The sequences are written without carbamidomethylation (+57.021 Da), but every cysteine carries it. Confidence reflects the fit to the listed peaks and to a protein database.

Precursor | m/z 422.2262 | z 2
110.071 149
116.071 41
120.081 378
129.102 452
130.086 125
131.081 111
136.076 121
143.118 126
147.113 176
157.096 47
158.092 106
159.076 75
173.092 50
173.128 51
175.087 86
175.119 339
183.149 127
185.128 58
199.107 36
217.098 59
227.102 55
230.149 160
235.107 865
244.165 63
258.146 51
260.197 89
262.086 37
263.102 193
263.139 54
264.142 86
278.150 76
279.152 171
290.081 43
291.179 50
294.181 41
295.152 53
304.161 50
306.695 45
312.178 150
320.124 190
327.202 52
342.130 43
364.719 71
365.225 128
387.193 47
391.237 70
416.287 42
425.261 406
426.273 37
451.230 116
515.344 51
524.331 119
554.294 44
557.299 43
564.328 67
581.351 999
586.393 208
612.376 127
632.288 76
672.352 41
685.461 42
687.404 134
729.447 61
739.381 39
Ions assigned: Imm-H at 110.071; Imm-F at 120.081; int GV-CO at 129.102; int GV at 157.096; y1-NH3 at 158.092; y1 at 175.119; a2 at 235.107; b2 at 263.102; y5^2 at 291.179; y2-NH3 at 295.152; y2 at 312.178; b3 at 320.124; y3 at 425.261; y4 at 524.331; y5-NH3 at 564.328; y5 at 581.351
Plausible peptides:
1) DFGVIHR | 99%
Calculated monoisotopic mass: 842.4399 Da
Intensity explained: 55%
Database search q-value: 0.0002
Neutral mass: 842.438 Da
Cleavage: one end was not made by the enzyme
Stretches of unproven order: D1-F2

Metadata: This sample is of Saccharomyces cerevisiae origin. Experimental condition: material: affinity-purified protein complexes from cell lysate; medium: YPD rich medium; time: grown to OD600 1.0; extract: anti-FLAG or IgG bead affinity purification, on-bead trypsin digest. Digested with trypsin. Fragment spectra were generated by HCD and measured on Q Exactive HF.